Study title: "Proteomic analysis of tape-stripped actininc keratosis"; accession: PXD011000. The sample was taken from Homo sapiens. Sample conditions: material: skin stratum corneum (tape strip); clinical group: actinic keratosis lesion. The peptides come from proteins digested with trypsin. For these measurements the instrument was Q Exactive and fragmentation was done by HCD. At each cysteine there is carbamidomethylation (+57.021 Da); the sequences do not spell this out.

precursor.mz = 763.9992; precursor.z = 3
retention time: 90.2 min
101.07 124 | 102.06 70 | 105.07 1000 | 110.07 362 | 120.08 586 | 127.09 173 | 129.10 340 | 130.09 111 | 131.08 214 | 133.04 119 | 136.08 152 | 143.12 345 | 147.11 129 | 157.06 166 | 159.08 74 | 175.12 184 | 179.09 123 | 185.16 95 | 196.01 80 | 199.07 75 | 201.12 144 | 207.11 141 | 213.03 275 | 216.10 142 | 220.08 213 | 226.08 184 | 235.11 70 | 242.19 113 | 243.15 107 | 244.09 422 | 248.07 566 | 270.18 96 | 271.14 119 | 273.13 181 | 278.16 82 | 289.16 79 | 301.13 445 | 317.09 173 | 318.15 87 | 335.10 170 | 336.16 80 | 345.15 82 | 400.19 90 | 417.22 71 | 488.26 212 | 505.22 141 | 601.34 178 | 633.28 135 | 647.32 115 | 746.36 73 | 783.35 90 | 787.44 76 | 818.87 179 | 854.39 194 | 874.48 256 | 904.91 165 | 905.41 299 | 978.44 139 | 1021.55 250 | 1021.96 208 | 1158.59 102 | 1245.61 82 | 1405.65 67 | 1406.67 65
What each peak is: y1 at 175.12, y2 at 289.16, y3 at 417.22, y4 at 488.26, y5 at 601.34, y7 at 787.44, y8 at 874.48, y9 at 1021.55, y12 at 1405.65, y13²⁺ at 783.35, y14²⁺ at 818.87, y15²⁺ at 854.39, y16²⁺ at 904.91, y17²⁺ at 978.44, y18²⁺ at 1021.96, b2 at 248.07, b3 at 335.10, b3-H2O at 317.09, a2 at 220.08, internal-SFT-H2O at 318.15, internal-SFT at 336.16, immonium Q at 101.07, immonium H at 110.07, immonium F at 120.08, immonium C(cam) at 133.04, y16²⁺ isotope at 905.41
First choice: SCSFTAACCSHFSSVLAQNR (0.99)
Mods: only the fixed ones
Molecular formula: C93H144N30O32S3
Mass error: +1.4 ppm
Intensity explained: 44%
Bonds covered: 15 of 19
Species: Homo sapiens
Precursor neutral mass: 2288.976 Da
Residues whose order the peaks leave open: S1-C2, C9-H11, S14-V15